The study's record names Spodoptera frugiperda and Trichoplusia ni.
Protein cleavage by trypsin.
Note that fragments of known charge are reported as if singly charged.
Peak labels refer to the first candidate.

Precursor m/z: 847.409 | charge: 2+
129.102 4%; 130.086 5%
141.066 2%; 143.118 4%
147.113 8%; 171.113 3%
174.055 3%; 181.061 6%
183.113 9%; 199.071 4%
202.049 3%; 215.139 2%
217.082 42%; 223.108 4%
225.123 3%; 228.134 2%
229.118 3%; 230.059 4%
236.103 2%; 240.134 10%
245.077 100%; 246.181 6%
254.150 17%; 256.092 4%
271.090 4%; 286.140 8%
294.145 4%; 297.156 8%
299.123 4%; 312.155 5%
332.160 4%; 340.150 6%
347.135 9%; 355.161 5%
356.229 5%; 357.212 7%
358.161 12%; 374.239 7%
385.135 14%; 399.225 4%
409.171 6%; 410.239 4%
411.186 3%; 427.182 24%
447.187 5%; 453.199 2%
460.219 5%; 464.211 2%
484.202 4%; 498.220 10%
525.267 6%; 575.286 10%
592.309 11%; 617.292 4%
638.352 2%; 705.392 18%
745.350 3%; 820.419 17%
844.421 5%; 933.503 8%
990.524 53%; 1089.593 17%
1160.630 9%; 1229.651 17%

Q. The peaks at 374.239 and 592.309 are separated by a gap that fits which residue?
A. Taking the difference yields 218.070, in agreement with tryptophan (W) with dioxidation, residue mass 218.069.

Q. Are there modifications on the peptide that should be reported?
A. Yes. What should be reported: carbamidomethylation on C4 and dioxidation on W11.

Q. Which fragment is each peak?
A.
129.102 y1-18
130.086 y1-17
143.118 GL-28 internal
147.113 y1
171.113 GL internal
217.082 a2
228.134 QV internal
229.118 LD internal
245.077 b2
246.181 y2
286.140 GLD internal
332.160 LW[+31.9898] internal
340.150 b3-18
347.135 W[+31.9898]Q internal
356.229 y3-18
357.212 y3-17
358.161 b3
374.239 y3
399.225 GLDL internal
447.187 DLW[+31.9898] internal
460.219 LW[+31.9898]Q internal
575.286 y4-17
592.309 y4
705.392 y5
820.419 y6
933.503 y7
990.524 y8
1089.593 y9

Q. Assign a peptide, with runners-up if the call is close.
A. DELC[+57.0215]SVGLDLW[+31.9898]QVK, very likely, 90%

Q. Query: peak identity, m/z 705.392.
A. The ion y5 accounts for m/z 705.392: the last 5 residues (LWQVK), charge 1+.